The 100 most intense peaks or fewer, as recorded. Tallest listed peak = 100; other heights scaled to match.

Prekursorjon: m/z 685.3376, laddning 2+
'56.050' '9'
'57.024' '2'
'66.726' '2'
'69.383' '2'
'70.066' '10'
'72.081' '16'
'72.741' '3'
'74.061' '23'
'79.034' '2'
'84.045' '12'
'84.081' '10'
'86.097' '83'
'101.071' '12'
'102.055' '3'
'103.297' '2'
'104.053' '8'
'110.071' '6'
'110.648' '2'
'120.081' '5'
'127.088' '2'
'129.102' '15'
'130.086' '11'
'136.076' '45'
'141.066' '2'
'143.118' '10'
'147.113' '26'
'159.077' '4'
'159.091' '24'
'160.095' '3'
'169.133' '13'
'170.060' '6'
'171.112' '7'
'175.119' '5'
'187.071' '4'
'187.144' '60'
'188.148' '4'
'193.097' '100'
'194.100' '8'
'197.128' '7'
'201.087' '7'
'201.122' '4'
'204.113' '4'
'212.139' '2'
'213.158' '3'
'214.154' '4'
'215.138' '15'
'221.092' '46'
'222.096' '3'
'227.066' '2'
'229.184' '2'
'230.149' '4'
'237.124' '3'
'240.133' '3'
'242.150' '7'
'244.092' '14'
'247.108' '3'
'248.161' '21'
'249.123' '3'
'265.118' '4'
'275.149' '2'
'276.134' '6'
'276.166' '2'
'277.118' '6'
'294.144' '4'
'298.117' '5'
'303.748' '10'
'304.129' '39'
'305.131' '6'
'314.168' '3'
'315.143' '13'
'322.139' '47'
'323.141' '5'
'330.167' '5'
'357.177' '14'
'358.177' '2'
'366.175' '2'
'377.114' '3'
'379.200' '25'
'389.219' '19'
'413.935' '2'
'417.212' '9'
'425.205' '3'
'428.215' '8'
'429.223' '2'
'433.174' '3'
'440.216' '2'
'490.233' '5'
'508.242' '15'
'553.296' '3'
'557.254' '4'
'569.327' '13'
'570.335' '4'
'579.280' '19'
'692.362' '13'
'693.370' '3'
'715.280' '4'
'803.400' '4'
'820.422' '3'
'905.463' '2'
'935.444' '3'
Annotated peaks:
ion	m/z
T immonium	74.061
E-H2O immonium	84.045
K-NH3 immonium	84.081
L/I immonium	86.097
Q immonium	101.071
E immonium	102.055
M immonium	104.053
y_1-H2O	129.102
y_1-NH3	130.086
Y immonium	136.076
y_1	147.113
int(TI-CO)	187.144
int(TI-CO) 13C	188.148
a_2	193.097
a_2 13C	194.100
int(TI-H2O)	197.128
int(AE)	201.087
int(QL-CO)	214.154
int(TI)	215.138
b_2	221.092
b_2 13C	222.096
y_2-H2O	230.149
int(YT-CO)	237.124
int(QL)	242.150
int(DQ)	244.092
int(YT-H2O)	247.108
y_2	248.161
int(YT)	265.118
a_3	294.144
b_3-H2O	304.129
b_3-H2O 13C	305.131
int(LAE)	314.168
b_3	322.139
b_3 13C	323.141
int(TID)	330.167
int(IDQ)	357.177
int(IDQ) 13C	358.177
y_3	379.200
b_4-H2O	417.212
int(DQLA)	428.215
int(DQLA) 13C	429.223
int(AEMT)	433.174
y_4-H2O	490.233
y_4	508.242
y_5	579.280
y_6	692.362
y_6 13C	693.370
y_7-NH3	803.400
y_7	820.422
y_8	935.444
Interpretation: GYTIDQLAEMTK (secure, 99%)
Mass error: +0.8 ppm
Explained intensity: 75%
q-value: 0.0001
Source protein: Contains Xre-like HTH and DUF4115 domains (RodZ) (FTRO_0013670, A0A3F3H8G6)
Protein's organism: Fructobacillus tropaeoli

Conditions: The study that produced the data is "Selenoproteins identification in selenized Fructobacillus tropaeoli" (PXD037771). Organism: Fructobacillus tropaeoli. The sample: strain: CRL 2034; material: cell-free extract; medium: MRSf; time: 24 h growth; extract: size-exclusion chromatography selenium peak fraction, trypsin digest. Digested with trypsin. MS/MS on Q Exactive HF, fragmentation by HCD.